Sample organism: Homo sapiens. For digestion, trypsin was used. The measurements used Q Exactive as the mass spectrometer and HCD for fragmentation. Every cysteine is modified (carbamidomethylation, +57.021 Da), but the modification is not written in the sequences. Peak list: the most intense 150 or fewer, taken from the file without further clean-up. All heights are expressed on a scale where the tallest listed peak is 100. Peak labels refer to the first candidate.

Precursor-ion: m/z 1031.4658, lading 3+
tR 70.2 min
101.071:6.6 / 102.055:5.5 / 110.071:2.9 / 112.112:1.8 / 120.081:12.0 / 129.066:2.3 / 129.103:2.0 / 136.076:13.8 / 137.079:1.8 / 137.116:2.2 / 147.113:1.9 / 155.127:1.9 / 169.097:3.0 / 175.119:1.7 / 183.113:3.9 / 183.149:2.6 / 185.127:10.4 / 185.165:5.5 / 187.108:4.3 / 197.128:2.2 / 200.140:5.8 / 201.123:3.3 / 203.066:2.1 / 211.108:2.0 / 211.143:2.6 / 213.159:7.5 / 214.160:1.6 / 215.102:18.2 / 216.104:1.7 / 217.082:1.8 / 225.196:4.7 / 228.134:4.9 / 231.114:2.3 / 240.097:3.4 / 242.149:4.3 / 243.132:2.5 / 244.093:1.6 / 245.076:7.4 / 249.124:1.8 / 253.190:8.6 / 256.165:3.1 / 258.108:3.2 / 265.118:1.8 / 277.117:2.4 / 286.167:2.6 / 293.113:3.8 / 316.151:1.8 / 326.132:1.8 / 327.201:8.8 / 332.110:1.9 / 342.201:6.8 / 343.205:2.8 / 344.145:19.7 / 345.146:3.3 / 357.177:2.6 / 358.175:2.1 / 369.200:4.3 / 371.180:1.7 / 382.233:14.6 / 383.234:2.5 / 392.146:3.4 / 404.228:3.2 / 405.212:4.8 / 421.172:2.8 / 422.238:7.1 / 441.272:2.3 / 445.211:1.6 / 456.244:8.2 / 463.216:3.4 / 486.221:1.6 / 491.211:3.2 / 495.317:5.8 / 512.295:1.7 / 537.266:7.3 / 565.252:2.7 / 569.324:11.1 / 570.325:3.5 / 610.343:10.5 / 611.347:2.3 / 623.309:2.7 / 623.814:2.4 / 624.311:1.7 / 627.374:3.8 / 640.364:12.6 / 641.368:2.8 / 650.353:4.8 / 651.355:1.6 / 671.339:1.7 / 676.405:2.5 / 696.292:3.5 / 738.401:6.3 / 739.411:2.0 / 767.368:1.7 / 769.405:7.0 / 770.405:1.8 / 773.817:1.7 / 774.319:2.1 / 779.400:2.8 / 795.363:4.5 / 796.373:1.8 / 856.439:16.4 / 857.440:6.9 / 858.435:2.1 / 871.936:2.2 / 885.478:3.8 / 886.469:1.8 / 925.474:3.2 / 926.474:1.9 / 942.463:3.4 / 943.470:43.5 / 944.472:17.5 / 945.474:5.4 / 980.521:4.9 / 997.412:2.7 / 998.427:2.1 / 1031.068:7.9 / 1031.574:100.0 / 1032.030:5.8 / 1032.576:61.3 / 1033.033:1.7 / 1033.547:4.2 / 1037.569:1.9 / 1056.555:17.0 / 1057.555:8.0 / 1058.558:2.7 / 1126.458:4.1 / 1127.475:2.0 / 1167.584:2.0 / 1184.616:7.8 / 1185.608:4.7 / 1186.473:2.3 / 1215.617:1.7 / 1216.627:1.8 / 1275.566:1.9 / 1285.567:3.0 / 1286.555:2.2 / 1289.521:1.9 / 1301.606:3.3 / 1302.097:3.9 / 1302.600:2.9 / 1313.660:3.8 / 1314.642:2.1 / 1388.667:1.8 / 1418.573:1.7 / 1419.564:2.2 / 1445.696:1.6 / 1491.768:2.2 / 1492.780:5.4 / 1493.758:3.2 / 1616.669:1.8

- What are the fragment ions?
  185.127 -> y1 +R(+10), 256.165 -> y2 +A, 327.201 -> y3 +A, 456.244 -> y4 +E, 569.324 -> y5 +L, 640.364 -> y6 +A, 769.405 -> y7 +E, 856.439 -> y8 +S, 943.470 -> y9 +S, 1056.555 -> y10 +L, 1184.616 -> y11 +Q, 1313.660 -> y12 +E, 215.102 -> b2 +VD, 344.145 -> b3 +E, 491.211 -> b4 +F, 1285.567 -> b11, 1616.669 -> b14 +SDE, 1167.584 -> y11-NH3, 326.132 -> b3-H2O, 187.108 -> a2, 316.151 -> a3, 463.216 -> a4, 183.113 -> int LS-H2O, 183.149 -> int PL-CO, 201.123 -> int LS, 203.066 -> int SD, 211.143 -> int PL, 217.082 -> int SE, 231.114 -> int MV, 240.097 -> int EQ-H2O, 242.149 -> int QL, 243.132 -> int LE, 245.076 -> int DE, 249.124 -> int EF-CO, 258.108 -> int EQ, 265.118 -> int EY-CO, 277.117 -> int EF, 293.113 -> int EY, 332.110 -> int SDE, 392.146 -> int DEF, 421.172 -> int YEQ, 565.252 -> int PLCGH, 696.292 -> int PLCGHM, 101.071 -> Imm-Q, 102.055 -> Imm-E, 110.071 -> Imm-H, 120.081 -> Imm-F, 136.076 -> Imm-Y, 137.079 -> Imm-Y isotope, 216.104 -> b2 isotope, 345.146 -> b3 isotope, 570.325 -> y5 isotope, 641.368 -> y6 isotope, 770.405 -> y7 isotope, 857.440 -> y8 isotope, 944.472 -> y9 isotope, 945.474 -> y9 2nd isotope, 1057.555 -> y10 isotope, 1058.558 -> y10 2nd isotope

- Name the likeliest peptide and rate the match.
  VDEFPLCGHMVSDEYEQLSSEALEAAR(+10)
Est. probability: 99%

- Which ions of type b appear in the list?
  b2, b3, b4, b11 and b14.